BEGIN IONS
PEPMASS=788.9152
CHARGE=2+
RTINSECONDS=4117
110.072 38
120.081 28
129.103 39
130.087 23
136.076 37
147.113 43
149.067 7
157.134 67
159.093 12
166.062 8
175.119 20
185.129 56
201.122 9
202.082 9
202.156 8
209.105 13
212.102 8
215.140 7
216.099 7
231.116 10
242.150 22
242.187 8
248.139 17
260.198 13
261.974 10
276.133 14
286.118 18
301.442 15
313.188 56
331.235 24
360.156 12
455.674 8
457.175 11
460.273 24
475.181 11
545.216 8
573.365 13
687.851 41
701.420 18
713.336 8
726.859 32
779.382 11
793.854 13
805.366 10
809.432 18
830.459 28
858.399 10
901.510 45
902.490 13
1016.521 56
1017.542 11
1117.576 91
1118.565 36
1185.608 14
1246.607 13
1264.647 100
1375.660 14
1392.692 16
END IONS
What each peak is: 147.113 [y1 +K] | 260.198 [y2 +L] | 331.235 [y3 +A] | 460.273 [y4 +E] | 573.365 [y5 +L] | 701.420 [y6 +Q] | 830.459 [y7 +E] | 901.510 [y8 +A] | 1016.521 [y9 +D] | 1117.576 [y10 +T] | 1264.647 [y11 +F] | 1392.692 [y12 +Q] | 185.129 [b2 +AL] | 313.188 [b3 +Q] | 1246.607 [b11] | 129.103 [y1-H2O] | 130.087 [y1-NH3] | 242.187 [y2-H2O] | 687.851 [y12-H2O++] | 858.399 [b8-H2O] | 157.134 [a2] | 242.150 [int LQ] | 248.139 [int QF-CO] | 276.133 [int QF] | 120.081 [immonium F]
Best candidate: ALQFTDAEQLEALK [firm]
Molecular formula: C70H113N17O24
Mass error: +0.9 ppm
Bonds covered: 12 of 13
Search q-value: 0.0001
Protein match: COP9 signalosome complex subunit 4 (cops4, Q6P0H6)
Position in protein: 33-46
Species: Danio rerio
Precursor neutral mass: 1575.816 Da
Order taken from the database: A1-L2

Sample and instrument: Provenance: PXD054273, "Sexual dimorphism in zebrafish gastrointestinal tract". Sample from Danio rerio. Digestion of the proteins employed trypsin. Acquisition: HCD on Q Exactive HF.